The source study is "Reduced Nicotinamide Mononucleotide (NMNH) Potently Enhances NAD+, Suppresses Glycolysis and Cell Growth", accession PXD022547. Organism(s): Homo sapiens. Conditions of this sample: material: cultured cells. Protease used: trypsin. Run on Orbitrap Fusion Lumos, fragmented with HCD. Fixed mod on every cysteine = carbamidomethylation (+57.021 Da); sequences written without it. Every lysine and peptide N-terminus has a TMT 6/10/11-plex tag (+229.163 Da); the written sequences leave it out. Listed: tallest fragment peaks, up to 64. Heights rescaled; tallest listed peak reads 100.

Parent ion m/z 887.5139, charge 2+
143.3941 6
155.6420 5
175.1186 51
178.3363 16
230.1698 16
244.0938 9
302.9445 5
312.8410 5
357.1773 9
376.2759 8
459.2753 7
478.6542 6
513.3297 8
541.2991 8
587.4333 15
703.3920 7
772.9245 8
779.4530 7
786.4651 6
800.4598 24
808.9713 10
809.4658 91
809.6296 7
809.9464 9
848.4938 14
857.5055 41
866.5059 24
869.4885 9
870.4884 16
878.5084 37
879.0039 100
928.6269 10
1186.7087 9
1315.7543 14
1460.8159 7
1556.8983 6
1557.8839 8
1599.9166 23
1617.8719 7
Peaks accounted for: 879.00 [precursor-NH3++], 175.12 [y1], 878.51 [precursor-H2O++], 800.46 [b9++], 1599.92 [b9], 230.17 [whole tag], 587.43 [b1], 1315.75 [b7], 928.63 [b4], 1186.71 [b6], 459.28 [y3]
Hits:
1) KVLEEEEQRR: very strong
Modified residues: only the fixed ones; Monoisotopic mass: 1773.0150 Da; Precursor error: -1.0 ppm; Explained intensity: 46%; Bonds covered: 5 of 9; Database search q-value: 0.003; Organism: Homo sapiens; Observed mass: 1773.013 Da; Order not fixed by the main ion series: V2-E4, Q8-R9